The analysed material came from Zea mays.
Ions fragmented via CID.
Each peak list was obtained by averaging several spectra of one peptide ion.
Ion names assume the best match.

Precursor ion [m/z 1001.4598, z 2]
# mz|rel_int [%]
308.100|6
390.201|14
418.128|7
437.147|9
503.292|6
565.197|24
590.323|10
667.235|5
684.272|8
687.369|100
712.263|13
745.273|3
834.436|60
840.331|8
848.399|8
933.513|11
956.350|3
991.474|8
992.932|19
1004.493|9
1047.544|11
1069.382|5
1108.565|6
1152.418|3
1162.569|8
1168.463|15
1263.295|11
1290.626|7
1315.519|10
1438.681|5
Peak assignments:
y4	390.201
y5 +L	503.292
y6 +S	590.323
y7 +P	687.369
y8 +F	834.436
y9 +V	933.513
y10 +N	1047.544
y11 +D	1162.569
y12 +Q	1290.626
b2 +FC[+57.0215]	308.100
b3 +E	437.147
b4 +Q	565.197
b5 +F	712.263
b6 +Q	840.331
b8 +DN	1069.382
b9 +V	1168.463
b10 +F	1315.519
a5	684.272
p-NH3^2	992.932
internal C[+57.0215]EQ	418.128
Suggested sequence: FC[+57.0215]EQFQDNVFPSLSGAR (99%)
Modifications: carbamidomethylation on C2 | Calculated mass: 2000.9051 Da | Share of listed intensity explained: 85% | Residues whose order the peaks leave open: F1-C2, S14-R17